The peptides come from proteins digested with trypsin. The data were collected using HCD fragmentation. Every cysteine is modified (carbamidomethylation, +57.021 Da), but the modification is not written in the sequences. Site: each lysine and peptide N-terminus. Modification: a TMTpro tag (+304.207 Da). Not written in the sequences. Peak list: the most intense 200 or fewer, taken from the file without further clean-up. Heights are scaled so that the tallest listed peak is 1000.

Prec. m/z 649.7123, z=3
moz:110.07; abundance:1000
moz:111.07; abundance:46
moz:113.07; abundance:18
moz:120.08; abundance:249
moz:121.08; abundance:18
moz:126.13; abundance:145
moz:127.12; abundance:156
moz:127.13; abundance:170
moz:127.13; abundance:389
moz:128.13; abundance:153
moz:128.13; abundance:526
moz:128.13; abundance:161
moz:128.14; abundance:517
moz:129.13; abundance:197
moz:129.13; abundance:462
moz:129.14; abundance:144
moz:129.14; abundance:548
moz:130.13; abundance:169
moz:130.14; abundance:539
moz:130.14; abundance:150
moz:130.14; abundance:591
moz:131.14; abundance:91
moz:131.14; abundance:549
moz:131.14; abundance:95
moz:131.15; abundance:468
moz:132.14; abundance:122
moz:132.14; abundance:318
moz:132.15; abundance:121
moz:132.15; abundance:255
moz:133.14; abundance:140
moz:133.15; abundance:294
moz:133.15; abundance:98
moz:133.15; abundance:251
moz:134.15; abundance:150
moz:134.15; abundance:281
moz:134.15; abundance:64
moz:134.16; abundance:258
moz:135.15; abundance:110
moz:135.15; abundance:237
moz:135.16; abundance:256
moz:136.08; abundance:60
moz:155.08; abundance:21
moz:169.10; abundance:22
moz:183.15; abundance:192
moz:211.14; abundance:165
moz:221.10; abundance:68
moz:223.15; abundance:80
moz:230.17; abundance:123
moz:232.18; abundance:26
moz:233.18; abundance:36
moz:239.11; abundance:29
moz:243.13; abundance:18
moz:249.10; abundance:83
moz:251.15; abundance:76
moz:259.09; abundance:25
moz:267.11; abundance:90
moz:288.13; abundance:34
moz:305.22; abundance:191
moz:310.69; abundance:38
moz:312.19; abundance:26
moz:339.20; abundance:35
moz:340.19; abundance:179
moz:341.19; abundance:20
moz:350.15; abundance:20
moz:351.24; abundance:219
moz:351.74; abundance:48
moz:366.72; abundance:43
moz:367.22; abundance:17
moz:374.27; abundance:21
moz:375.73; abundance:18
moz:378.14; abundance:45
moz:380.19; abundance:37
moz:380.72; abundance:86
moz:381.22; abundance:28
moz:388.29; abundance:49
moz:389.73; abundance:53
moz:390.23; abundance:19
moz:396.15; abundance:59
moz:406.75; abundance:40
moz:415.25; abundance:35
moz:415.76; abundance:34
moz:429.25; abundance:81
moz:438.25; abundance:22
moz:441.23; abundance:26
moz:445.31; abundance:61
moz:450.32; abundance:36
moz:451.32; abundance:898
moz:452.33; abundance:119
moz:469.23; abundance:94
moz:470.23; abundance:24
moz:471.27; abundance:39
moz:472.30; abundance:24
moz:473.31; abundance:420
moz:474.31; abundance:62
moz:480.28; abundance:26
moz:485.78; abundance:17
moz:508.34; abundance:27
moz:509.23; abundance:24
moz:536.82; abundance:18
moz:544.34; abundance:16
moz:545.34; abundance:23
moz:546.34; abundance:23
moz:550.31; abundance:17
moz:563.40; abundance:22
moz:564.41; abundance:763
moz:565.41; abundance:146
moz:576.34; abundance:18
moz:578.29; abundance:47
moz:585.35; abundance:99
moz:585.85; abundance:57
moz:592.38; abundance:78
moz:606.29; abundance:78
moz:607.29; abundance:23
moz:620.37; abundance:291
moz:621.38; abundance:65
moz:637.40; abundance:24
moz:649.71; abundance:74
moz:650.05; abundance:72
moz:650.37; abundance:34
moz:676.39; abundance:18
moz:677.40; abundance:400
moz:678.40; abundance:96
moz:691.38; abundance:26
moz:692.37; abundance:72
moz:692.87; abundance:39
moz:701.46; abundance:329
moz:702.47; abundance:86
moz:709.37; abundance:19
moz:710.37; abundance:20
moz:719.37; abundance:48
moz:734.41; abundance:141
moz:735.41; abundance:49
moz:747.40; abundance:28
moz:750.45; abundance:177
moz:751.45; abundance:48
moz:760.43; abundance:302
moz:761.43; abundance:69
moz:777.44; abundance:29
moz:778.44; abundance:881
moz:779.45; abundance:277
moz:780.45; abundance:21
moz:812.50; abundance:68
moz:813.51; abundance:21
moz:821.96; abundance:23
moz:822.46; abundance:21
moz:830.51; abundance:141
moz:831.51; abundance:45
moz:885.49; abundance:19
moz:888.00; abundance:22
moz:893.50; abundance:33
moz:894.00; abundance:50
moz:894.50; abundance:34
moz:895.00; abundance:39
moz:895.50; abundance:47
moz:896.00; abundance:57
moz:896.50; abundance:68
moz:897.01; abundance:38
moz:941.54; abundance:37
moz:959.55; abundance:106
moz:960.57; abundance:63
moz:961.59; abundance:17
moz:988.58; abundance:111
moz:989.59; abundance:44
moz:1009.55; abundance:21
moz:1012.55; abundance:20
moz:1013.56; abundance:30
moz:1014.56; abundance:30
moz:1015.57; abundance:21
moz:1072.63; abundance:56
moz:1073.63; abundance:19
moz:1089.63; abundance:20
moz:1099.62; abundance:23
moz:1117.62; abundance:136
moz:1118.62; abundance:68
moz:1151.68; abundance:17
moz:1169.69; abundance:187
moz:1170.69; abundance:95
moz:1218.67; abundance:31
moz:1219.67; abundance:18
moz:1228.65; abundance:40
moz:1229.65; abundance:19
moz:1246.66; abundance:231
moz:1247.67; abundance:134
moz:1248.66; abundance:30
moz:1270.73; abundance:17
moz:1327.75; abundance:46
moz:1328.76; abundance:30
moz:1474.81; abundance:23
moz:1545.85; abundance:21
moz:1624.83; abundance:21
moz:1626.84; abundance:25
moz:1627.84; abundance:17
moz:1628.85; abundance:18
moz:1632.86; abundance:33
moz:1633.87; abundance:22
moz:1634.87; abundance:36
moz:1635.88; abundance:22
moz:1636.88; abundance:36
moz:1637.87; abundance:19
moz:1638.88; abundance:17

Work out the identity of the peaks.
y1: 451.32
y2: 564.41
y3: 701.46
y3²⁺: 351.24
y4: 830.51
y5: 959.55
y5²⁺: 480.28
y6: 1072.63
y6²⁺: 536.82
y7: 1169.69
y7²⁺: 585.35
y8: 1270.73
y9: 1327.75
y10: 1474.81
y11: 1545.85
b2: 473.31
b3: 620.37
b4: 677.40
b5: 778.44
b7: 988.58
b8: 1117.62
b9: 1246.66
b10²⁺: 692.37
y4-H2O: 812.50
y4-H2O²⁺: 406.75
y5-H2O: 941.54
y5-H2O²⁺: 471.27
y7-H2O: 1151.68
y7-H2O²⁺: 576.34
b5-H2O: 760.43
b8-H2O: 1099.62
b9-H2O: 1228.65
a1: 374.27
a2: 445.31
a3: 592.38
a5: 750.45
a8: 1089.63
a9: 1218.67
parent³⁺: 649.71
PL-CO internal: 183.15
PL internal: 211.14
HL-CO internal: 223.15
EH-CO internal: 239.11
LE internal: 243.13
EH-H2O internal: 249.10
HL internal: 251.15
EE internal: 259.09
EH internal: 267.11
TPL internal: 312.19
PLE internal: 340.19
EEH-H2O internal: 378.14
EHL internal: 380.19
EEH internal: 396.15
TPLE internal: 441.23
PLEE internal: 469.23
LEEH internal: 509.23
PLEEH internal: 606.29
PLEEHL internal: 719.37
imm(H): 110.07
imm(F): 120.08
tag ion: 305.22
tag reporter: 126.13
tag reporter: 127.12
tag reporter: 127.13
tag reporter: 127.13
tag reporter: 128.13
tag reporter: 128.13
tag reporter: 128.13
tag reporter: 128.14
tag reporter: 129.13
tag reporter: 129.13
tag reporter: 129.14
tag reporter: 129.14
tag reporter: 130.13
tag reporter: 130.14
tag reporter: 130.14
tag reporter: 130.14
tag reporter: 131.14
tag reporter: 131.14
tag reporter: 131.14
tag reporter: 131.15
tag reporter: 132.14
tag reporter: 132.14
tag reporter: 132.15
tag reporter: 132.15
tag reporter: 133.14
tag reporter: 133.15
tag reporter: 133.15
tag reporter: 133.15
tag reporter: 134.15
tag reporter: 134.15
tag reporter: 134.15
tag reporter: 134.16
tag reporter: 135.15
tag reporter: 135.15
tag reporter: 135.16
imm(H) 13C: 111.07
imm(F) 13C: 121.08
PLE internal 13C: 341.19
y3²⁺ 13C: 351.74
y1 13C: 452.33
PLEE internal 13C: 470.23
b2 13C: 474.31
y2 13C: 565.41
y7²⁺ 13C: 585.85
PLEEH internal 13C: 607.29
b3 13C: 621.38
parent³⁺ 13C: 650.05
b4 13C: 678.40
b10²⁺ 13C: 692.87
y3 13C: 702.47
a5 13C: 751.45
b5-H2O 13C: 761.43
b5 13C: 779.45
b5 13C2: 780.45
y4-H2O 13C: 813.51
y4 13C: 831.51
b7 13C: 989.59
b8 13C: 1118.62
y7 13C: 1170.69
a9 13C: 1219.67
b9-H2O 13C: 1229.65
b9 13C: 1247.67
b9 13C2: 1248.66
y9 13C: 1328.76

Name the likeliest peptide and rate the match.
PAFGTPLEEHLK [almost certain, 99%]

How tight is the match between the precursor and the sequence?
theoretical_mz=649.7114; error=+1.5 ppm.

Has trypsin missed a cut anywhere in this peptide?
No missed sites.

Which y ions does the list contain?
y1, y2, y3, y4, y5, y6, y7, y8, y9, y10 and y11.

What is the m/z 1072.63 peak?
What appears at m/z 1072.63 is y6, namely the last 6 residues (LEEHLK), charge 1+.